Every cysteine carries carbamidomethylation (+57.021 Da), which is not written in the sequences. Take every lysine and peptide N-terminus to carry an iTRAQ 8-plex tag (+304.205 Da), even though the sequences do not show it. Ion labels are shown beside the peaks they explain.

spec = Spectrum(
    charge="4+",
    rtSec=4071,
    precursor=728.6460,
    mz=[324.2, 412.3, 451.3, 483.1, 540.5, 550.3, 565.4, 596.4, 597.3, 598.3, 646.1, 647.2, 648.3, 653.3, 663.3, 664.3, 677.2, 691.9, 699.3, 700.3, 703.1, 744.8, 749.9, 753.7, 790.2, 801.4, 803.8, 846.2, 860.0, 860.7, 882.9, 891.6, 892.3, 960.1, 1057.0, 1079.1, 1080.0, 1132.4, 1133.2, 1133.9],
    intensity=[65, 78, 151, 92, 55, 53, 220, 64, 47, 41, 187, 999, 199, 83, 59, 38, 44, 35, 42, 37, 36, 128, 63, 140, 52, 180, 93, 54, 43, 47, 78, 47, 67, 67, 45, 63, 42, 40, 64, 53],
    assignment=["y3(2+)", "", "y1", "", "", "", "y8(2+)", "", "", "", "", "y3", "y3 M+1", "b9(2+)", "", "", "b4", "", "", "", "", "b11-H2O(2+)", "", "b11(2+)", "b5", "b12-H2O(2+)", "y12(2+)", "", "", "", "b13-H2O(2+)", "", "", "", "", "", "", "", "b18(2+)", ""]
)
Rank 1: DGTVLCELINSLYPEGQAPVK (confidence 99%)
PTMs: only the fixed ones; Calculated monoisotopic mass: 2910.5622 Da; Error: -2.5 ppm; Share of listed intensity explained: 63%; Bond coverage: 7 of 20; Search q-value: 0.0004

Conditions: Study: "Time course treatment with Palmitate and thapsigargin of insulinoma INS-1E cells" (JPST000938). Species sampled: Rattus rattus. Recorded for this sample: material: INS-1E insulinoma cells; strain: INS-1E. Protein digestion was performed with trypsin. Fragmentation was carried out by CID, with LTQ Orbitrap Velos as the instrument. Fragment m/z values are accurate only to about 0.5.